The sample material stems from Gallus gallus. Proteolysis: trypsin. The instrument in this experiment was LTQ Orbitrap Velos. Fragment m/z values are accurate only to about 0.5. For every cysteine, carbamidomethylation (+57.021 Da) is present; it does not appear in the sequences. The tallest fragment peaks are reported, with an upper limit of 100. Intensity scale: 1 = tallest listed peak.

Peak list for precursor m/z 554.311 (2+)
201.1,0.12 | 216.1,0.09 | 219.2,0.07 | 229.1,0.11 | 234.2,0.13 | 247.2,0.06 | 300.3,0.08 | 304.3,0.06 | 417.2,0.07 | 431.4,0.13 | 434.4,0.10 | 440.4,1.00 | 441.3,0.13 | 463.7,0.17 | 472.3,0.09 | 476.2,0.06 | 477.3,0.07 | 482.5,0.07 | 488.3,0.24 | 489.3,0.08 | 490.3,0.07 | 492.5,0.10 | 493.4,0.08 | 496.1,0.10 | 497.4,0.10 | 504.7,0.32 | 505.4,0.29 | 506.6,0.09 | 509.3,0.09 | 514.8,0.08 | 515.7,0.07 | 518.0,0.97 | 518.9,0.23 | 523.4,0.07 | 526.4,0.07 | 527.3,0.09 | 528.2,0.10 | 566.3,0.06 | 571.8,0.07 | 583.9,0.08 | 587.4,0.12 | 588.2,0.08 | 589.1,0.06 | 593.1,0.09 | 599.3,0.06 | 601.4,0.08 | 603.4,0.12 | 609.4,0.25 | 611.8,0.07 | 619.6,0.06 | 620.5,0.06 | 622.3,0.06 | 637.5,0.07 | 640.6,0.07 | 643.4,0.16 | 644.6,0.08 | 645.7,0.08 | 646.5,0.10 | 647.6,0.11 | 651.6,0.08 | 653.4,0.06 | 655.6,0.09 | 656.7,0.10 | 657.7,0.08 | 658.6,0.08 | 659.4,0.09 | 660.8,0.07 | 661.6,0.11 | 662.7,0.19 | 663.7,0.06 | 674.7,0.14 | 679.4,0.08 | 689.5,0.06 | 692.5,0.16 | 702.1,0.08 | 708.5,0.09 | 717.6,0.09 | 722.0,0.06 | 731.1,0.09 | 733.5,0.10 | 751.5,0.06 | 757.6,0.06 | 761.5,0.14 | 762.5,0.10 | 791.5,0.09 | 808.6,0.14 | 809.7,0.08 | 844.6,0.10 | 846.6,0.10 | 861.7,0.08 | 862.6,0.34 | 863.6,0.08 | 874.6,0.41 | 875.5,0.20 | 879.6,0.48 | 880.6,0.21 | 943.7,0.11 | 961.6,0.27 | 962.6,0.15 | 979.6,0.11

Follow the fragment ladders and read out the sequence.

Precursor: m/z 554.311; charge: 2+; neutral mass: 1106.607 Da.

y ladder as read from the C-terminus, with water plus a proton (19.018) as the base:
y2 234.2: +215.2 = perhaps K/Q + S, or N + T (order unknown)
y4 434.4: +200.2 = perhaps A + E, or L/I + S, or T + V (order unknown)
y5 505.4: +71.0 = A
y6 661.6: +156.2 = R
y7 808.6: +147.0 = F
y8 879.6: +71.0 = A
Taking the last y ion from MH+ leaves 228.0 = perhaps D + L/I, or E + V, or M + P, or N + N (order unknown)

b ions: N-terminus first, starting mass one proton (1.007):
b2 229.1: +228.1 = perhaps D + L/I, or E + V, or M + P, or N + N (order unknown)
b3 300.3: +71.2 = A
b5 603.4: +303.1 = perhaps F + R, or M(+15.99) + R (order unknown)
b7 761.5: +158.1 = perhaps A + S, or G + T (order unknown)
b8 874.6: +113.1 = L/I
b9 961.6: +87.0 = S
The last b ion falls 128.0 short of MH+ minus water, which corresponds to K/Q

Across the two ladders, b 761.5 to the complement of y 434.4: 87.3 = S

Together the steps give [228.1 Da]AFRASLS(K/Q), with each open stretch written as its mass. Each L may be isoleucine.

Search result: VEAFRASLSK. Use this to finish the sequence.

The gap of 228.1 is VE, calculated 228.111.
The whole peptide comes to 1106.608 Da, against 1106.607 measured.

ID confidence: 99%
Assigned peaks:
- 201.1: a2+
- 229.1: b2+
- 234.2: y2+
- 300.3: b3+
- 417.2: y4-NH3+
- 434.4: y4+
- 440.4: y8++
- 488.3: y5-NH3+
- 489.3: y5-NH3+ iso1
- 504.7: y9++
- 505.4: y5+
- 603.4: b5+
- 643.4: y6-H2O+
- 644.6: y6-H2O+ iso1
- 661.6: y6+
- 761.5: b7+
- 791.5: y7-NH3+
- 808.6: y7+
- 809.7: y7+ iso1
- 874.6: b8+
- 875.5: b8+ iso1
- 879.6: y8+
- 880.6: y8+ iso1
- 943.7: b9-H2O+
- 961.6: b9+
- 962.6: b9+ iso1